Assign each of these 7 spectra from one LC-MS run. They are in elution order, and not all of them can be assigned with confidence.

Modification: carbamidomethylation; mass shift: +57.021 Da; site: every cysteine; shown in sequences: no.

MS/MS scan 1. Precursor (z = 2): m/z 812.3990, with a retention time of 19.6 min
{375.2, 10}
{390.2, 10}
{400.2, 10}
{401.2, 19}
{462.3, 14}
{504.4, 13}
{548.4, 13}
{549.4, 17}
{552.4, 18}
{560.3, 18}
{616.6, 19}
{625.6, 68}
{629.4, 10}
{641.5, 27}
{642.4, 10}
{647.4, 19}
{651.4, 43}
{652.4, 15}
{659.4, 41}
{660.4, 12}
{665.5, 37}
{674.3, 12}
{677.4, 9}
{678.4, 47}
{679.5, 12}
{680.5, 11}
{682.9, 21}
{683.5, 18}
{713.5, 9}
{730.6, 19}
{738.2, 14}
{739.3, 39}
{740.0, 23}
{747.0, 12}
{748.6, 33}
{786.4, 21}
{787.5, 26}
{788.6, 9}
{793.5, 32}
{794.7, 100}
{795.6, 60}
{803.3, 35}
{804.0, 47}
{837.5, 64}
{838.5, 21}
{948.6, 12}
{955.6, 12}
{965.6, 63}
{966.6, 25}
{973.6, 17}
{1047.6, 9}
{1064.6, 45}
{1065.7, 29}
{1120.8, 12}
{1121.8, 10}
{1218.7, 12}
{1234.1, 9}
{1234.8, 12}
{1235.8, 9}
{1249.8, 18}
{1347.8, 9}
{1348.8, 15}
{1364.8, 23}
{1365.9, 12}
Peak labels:
ion	m/z
b3	375.2
y3	390.2
y4	504.4
b5	560.3
y10^2	625.6
y5	651.4
y5 M+1	652.4
b6	659.4
b6 M+1	660.4
b12^2	739.3
y12^2	747.0
b7	787.5
b7 M+1	788.6
precursor-18^2	803.3
y6	837.5
y6 M+1	838.5
y7-17	948.6
b8-18	955.6
y7	965.6
y7 M+1	966.6
b8	973.6
y8-17	1047.6
y8	1064.6
y8 M+1	1065.7
b10	1234.8
b10 M+1	1235.8
y10	1249.8
b11	1348.8
y11	1364.8
y11 M+1	1365.9
Candidates:
#1 MQN(+0.98)GKVKWFNNEK, probability 0.99

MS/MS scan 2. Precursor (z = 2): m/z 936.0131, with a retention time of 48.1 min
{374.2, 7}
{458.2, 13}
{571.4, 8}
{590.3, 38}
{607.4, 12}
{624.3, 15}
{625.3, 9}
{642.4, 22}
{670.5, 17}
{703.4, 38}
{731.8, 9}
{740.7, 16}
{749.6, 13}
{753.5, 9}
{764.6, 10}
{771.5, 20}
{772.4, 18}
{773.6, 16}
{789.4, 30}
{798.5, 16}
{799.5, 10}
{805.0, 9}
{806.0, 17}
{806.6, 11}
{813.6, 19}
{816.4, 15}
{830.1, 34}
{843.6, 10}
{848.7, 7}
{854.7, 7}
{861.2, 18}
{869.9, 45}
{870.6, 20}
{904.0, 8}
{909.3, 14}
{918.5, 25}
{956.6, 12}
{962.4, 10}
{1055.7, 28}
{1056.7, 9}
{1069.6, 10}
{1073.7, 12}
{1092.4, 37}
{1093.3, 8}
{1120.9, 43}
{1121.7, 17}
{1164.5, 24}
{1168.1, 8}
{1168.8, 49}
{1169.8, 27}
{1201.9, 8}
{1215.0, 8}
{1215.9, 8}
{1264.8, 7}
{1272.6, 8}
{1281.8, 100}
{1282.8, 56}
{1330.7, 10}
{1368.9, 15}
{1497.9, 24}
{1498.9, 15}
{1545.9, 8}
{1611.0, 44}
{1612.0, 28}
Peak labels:
ion	m/z
y3	374.2
y5	590.3
b6	670.5
y6	703.4
b14^2	749.6
y14-18^2	764.6
b8	798.5
b8 M+1	799.5
y7	816.4
y15^2	830.1
b10	1055.7
b10 M+1	1056.7
y9	1073.7
b11	1168.8
b11 M+1	1169.8
b12-17	1264.8
b12	1281.8
b12 M+1	1282.8
y12	1330.7
b13	1368.9
b14	1497.9
b14 M+1	1498.9
y14	1545.9
b15	1611.0
b15 M+1	1612.0
Candidates:
#1 LVLSKEGAEQIISEIQN, probability 0.99

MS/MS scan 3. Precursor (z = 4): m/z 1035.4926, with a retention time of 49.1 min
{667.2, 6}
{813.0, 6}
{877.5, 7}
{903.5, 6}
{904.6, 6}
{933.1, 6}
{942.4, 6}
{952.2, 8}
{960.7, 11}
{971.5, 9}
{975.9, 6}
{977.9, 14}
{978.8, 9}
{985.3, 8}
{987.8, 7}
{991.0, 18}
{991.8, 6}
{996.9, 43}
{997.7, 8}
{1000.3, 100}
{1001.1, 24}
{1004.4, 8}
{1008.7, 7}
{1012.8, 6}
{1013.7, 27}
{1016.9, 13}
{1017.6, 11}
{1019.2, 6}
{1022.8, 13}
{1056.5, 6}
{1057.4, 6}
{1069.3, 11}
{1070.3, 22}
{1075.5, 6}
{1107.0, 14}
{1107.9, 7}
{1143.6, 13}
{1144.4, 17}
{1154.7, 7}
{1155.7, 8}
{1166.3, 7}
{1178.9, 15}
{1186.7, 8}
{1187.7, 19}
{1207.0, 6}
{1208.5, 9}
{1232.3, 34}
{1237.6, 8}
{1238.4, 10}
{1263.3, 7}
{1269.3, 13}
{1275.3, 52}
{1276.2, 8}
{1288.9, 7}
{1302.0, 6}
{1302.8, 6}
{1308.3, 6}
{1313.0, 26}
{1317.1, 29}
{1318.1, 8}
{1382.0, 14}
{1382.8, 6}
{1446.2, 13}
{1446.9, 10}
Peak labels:
ion	m/z
y14^2	813.0
y17^2	1000.3
b18-18^2	1004.4
b18^2	1013.7
y18^2	1056.5
b19^2	1070.3
y19^2 or y29^3	1107.0
y10	1155.7
y31^3	1178.9
y21^2	1208.5
y32^3	1232.3
y33^3	1275.3
Candidates:
#1 SNIECDTLIMDNKSTSDTIPYNEILNDNISLEHEAK as its M+2 isotope, probability 0.70
#2 SNIECDTLIMDN(+0.98)KSTSDTIPYNEILNDNISLEHEAK as its M+1 isotope, probability 0.10
#3 SN(+0.98)IECDTLIMDNKSTSDTIPYNEILNDNISLEHEAK as its M+1 isotope, probability 0.10
Either deamidation, or the instrument picked a heavier isotope.

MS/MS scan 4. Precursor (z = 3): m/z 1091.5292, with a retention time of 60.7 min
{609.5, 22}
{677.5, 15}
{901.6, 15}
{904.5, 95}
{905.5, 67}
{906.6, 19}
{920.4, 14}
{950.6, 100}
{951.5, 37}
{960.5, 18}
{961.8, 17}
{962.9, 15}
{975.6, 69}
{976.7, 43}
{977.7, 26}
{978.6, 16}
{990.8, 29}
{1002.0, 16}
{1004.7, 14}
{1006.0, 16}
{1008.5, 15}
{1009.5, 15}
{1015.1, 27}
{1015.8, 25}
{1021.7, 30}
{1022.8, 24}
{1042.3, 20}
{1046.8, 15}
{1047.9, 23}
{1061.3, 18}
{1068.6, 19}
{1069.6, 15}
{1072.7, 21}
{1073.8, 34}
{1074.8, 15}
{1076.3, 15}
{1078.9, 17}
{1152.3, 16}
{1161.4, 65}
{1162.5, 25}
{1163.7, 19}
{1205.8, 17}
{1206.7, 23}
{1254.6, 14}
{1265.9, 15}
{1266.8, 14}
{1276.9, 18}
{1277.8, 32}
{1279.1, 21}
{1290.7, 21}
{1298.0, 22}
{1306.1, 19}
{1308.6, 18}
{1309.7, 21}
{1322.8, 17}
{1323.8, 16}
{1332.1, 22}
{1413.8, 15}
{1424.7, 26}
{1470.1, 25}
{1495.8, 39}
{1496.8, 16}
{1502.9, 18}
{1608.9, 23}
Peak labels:
ion	m/z
y5	609.5
b6	677.5
y8	950.6
y8 M+1	951.5
y9-17	1004.7
y9	1021.7
y9 M+1	1022.8
b20^2	1061.3
b10-18	1072.7
b22-18^2	1152.3
b22^2	1161.4
y11	1265.9
y11 M+1	1266.8
b12	1290.7
y24^2	1298.0
b25-18^2	1322.8
b25^2	1332.1
b27^2	1470.1
b14	1502.9
Candidates:
#1 DVFDTVPMKGTVVIGEGEMDEAPMLYIGEK as its M+2 isotope, probability 0.80

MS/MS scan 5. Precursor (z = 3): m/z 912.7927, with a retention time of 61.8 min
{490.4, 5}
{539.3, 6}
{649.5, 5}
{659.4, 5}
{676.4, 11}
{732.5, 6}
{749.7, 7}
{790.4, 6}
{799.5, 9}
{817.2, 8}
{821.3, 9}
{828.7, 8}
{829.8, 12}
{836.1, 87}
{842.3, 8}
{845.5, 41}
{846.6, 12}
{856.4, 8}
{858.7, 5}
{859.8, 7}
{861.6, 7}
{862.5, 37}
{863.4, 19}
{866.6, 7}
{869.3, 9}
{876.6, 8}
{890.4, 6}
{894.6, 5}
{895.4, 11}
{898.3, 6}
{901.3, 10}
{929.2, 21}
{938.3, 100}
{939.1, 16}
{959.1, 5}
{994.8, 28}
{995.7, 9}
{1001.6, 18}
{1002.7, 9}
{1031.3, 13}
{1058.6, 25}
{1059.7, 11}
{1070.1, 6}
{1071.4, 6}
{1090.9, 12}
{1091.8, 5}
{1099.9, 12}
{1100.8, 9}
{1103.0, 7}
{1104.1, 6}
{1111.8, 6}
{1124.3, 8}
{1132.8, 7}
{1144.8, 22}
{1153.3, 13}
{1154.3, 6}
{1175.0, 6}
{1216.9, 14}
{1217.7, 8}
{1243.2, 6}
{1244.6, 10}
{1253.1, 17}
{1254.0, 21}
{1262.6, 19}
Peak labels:
ion	m/z
y5	490.4
b5	539.3
y6-17	659.4
y6	676.4
b7-17	732.5
b8-17	845.5
b8-17 M+1	846.6
b8	862.5
b8 M+1	863.4
y18^2	938.3
y19^2	994.8
y9	1001.6
y9 M+1	1002.7
b20^2	1031.3
y10	1058.6
y10 M+1	1059.7
y21^2	1099.9
b21^2	1124.3
b23^2	1216.9
b24-18^2	1243.2
y24-18^2	1253.1
y24^2	1262.6
Candidates:
#1 NVPNNPIIPFIEGDGTGPDIWNAASK, probability 0.90

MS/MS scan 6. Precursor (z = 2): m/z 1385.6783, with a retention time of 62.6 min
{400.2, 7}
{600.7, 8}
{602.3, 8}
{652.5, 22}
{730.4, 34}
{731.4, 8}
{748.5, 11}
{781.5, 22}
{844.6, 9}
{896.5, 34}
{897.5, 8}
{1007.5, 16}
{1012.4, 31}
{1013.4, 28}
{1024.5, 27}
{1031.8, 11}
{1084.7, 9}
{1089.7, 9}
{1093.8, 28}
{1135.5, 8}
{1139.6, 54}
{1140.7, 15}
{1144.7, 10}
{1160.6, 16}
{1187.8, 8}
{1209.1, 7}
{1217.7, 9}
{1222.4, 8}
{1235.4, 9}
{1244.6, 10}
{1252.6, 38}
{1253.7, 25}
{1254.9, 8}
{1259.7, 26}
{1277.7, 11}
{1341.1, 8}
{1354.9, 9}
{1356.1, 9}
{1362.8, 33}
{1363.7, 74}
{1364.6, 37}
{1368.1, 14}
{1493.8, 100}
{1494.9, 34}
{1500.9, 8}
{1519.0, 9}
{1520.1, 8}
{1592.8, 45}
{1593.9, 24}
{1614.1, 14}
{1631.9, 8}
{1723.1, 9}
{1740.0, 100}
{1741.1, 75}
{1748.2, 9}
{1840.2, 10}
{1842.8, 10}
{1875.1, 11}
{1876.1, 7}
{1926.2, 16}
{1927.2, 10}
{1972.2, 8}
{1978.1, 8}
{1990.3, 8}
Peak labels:
ion	m/z
y5	652.5
b7-18	730.4
b7-18 M+1	731.4
b7	748.5
y6	781.5
y7	896.5
y7 M+1	897.5
y8-17	1007.5
y17^2	1012.4
y8	1024.5
b10	1031.8
y18-18^2	1084.7
y18^2	1093.8
y9	1139.6
y9 M+1	1140.7
b11-18	1160.6
y21-18^2	1235.4
y10	1252.6
y10 M+1	1253.7
b12-18	1259.7
b12	1277.7
y11-17	1363.7
y11-17 M+1	1364.6
y12	1493.8
y12 M+1	1494.9
b14-18	1500.9
b14	1519.0
b14 M+1	1520.1
y13	1592.8
y13 M+1	1593.9
b15	1631.9
y14	1740.0
y14 M+1	1741.1
b17	1875.1
b17 M+1	1876.1
y16	1926.2
y16 M+1	1927.2
Candidates:
#1 GILAETYPSVFVIQLDQDENSFER, probability 0.99

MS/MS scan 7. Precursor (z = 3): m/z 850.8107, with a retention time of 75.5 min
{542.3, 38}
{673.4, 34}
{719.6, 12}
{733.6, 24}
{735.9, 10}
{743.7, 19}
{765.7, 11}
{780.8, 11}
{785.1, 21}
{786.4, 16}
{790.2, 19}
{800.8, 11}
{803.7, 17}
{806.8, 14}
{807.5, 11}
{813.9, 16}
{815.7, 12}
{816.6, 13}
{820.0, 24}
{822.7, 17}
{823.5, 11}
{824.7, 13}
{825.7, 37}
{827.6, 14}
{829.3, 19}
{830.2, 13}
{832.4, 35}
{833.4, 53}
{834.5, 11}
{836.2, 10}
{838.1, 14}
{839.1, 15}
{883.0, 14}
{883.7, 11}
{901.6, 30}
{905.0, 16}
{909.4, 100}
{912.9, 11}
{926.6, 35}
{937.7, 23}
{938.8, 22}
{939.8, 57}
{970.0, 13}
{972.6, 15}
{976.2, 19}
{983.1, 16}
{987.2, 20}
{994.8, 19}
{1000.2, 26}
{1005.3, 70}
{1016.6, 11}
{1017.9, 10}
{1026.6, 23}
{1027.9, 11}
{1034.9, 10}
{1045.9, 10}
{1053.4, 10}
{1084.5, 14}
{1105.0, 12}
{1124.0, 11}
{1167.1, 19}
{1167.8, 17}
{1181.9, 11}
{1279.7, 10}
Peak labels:
ion	m/z
y5	542.3
y6	673.4
b16^2 or y14-18^2	733.6
y7	786.4
b17^2	790.2
b18^2	825.7
b19^2	883.0
y8	901.6
b20^2	939.8
y9	972.6
b21^2	1005.3
b24^2	1167.1
b14	1279.7
Candidates:
#1 ILIGGGGLTGVELVGELADIMPNLAK, probability 0.90

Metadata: Taxonomy: Bacillus subtilis subsp. subtilis str. 168. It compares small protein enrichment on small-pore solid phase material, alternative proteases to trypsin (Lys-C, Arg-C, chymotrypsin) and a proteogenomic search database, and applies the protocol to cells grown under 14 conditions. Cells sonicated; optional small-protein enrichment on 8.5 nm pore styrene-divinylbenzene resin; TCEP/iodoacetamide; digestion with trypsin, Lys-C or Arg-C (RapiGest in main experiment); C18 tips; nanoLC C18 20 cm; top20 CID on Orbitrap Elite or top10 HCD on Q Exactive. Conditions of this sample: strain: 168 trp+; material: cells (intracellular proteins); extract: Arg-C digest; method: LTQ Orbitrap Elite, CID. Digestion enzyme: trypsin. Precursor fragmentation: CID. Low-resolution MS/MS; allow 0.5 m/z on fragment masses.